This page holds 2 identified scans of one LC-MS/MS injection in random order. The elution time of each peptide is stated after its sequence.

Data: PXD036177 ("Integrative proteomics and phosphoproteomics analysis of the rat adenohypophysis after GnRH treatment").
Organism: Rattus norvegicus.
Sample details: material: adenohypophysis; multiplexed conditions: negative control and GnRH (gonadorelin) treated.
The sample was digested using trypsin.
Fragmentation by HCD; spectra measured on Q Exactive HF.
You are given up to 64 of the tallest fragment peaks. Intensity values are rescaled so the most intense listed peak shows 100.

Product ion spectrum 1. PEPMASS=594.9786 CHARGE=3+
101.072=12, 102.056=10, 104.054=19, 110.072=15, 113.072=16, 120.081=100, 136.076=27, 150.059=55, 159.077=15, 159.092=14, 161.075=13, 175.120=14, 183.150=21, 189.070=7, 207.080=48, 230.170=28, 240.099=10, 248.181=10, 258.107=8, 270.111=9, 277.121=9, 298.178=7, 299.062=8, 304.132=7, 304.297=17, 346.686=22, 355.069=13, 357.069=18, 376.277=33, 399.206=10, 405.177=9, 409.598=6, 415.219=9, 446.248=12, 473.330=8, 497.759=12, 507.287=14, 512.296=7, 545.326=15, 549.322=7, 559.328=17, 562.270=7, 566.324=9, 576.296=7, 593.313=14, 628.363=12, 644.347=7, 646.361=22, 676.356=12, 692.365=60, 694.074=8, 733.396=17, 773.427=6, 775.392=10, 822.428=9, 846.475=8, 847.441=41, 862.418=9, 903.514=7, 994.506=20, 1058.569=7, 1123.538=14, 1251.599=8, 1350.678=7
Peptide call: [+229.1629]-SELSSNFEQVILGM - confident
Annotated peaks: 101.07 immonium Q | 102.06 immonium E | 104.05 immonium M | 120.08 immonium F | 150.06 y(1) | 189.07 y(2)-H2O | 207.08 y(2) | 230.17 intact tag | 405.18 int(FEQ) | 446.25 b(2) | 559.33 b(3) | 646.36 b(4) | 733.40 b(5) | 847.44 b(6) | 994.51 b(7) | 1123.54 b(8) | 1251.60 b(9) | 1350.68 b(10)
Elution time: 55.6 minutes

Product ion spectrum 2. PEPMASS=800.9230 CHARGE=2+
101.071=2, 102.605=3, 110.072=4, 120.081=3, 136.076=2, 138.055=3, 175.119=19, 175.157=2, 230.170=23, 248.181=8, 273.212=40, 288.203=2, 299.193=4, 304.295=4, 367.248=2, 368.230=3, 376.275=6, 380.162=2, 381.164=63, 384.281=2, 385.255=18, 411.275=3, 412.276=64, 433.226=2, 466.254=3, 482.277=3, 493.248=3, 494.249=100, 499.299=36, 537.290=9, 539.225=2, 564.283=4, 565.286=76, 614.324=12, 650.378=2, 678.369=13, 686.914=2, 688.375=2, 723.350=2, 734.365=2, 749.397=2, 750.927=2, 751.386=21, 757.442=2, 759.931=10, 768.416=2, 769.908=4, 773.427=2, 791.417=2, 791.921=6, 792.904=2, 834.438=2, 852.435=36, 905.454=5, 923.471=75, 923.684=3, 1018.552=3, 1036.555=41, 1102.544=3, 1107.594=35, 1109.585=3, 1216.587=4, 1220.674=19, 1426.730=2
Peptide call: [+229.1629]-C[+47.9847]LALATHDNPLR - probable
Annotated peaks: 110.07 immonium H | 175.12 y(1) | 230.17 intact tag | 288.20 y(2) | 367.25 y(3)-H2O | 368.23 y(3)-NH3 | 381.16 b(1) | 385.26 y(3) | 466.25 a(2) | 482.28 y(4)-NH3 | 494.25 b(2) | 499.30 y(4) | 537.29 a(3) | 565.29 b(3) | 614.32 y(5) | 650.38 a(4) | 678.37 b(4) | 734.37 y(6)-NH3 | 751.39 y(6) | 791.92 p-H2O++ | 852.44 y(7) | 905.45 y(8)-H2O | 923.47 y(8) | 1018.55 y(9)-H2O | 1036.56 y(9) | 1102.54 b(8) | 1107.59 y(10) | 1216.59 b(9) | 1220.67 y(11) | 1426.73 b(11)
Elution time: 38.7 minutes